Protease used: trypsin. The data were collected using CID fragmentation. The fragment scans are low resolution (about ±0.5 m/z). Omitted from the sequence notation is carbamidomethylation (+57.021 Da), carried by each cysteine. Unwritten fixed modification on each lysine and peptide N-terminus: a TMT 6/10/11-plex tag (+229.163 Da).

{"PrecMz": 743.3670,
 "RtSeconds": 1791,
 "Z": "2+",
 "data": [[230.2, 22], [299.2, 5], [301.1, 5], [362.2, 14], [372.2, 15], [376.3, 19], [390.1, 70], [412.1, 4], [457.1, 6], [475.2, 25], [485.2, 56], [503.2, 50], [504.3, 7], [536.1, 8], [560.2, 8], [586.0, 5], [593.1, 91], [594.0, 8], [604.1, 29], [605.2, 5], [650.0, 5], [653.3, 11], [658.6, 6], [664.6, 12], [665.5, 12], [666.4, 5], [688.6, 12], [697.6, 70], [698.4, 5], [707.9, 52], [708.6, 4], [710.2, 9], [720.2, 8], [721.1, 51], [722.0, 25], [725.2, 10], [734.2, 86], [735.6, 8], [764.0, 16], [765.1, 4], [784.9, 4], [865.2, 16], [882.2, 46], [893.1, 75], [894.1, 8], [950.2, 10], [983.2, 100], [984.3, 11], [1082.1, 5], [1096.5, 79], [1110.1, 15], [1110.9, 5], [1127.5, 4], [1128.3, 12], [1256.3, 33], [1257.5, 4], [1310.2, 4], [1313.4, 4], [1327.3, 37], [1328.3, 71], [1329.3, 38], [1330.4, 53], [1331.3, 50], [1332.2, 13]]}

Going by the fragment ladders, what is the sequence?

The precursor m/z of 743.3670 at charge 2+ translates to a neutral mass of 1484.719 Da.

The y series goes from the C-terminus, and its starting value is water plus a proton (19.018):
y1 376.3: +357.3 = K(+229.16)
y2 536.1: +159.8 = C(+57.02)
y3 593.1: +57.0 = G
y5 882.2: +289.1 = tentatively C(+57.02) + E, order unknown
y6 983.2: +101.0 = T
y7 1096.5: +113.3 = L/I
MH+ minus the last y ion: 389.2 = C(+57.02) with the terminal +229.16

Stepping through the b ions from the N-terminus, beginning from a proton (1.007):
b1 390.1: +389.1 = C(+57.02) with the terminal +229.16
b2 503.2: +113.1 = L/I
b3 604.1: +100.9 = T
b4 764.0: +159.9 = C(+57.02)
b5 893.1: +129.1 = E
b6 950.2: +57.1 = G
b7 1110.1: +159.9 = C(+57.02)
From the final b ion to the whole peptide (MH+ minus water): 357.6 = K(+229.16)

Result: CITCEGCK, 1484.719 Da (calculated). The ladders do not distinguish L from I.

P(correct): 0.99
Assignments:
376.3 y1
536.1 y2
593.1 y3
882.2 y5
983.2 y6
1096.5 y7
390.1 b1
503.2 b2
604.1 b3
764.0 b4
893.1 b5
950.2 b6
1110.1 b7
485.2 b2-H2O
586.0 b3-H2O
475.2 a2
865.2 y5-NH3 or a5
734.2 precursor-H2O++
504.3 b2 13C
594.0 y3 13C
605.2 b3 13C
765.1 b4 13C
894.1 b5 13C
984.3 y6 13C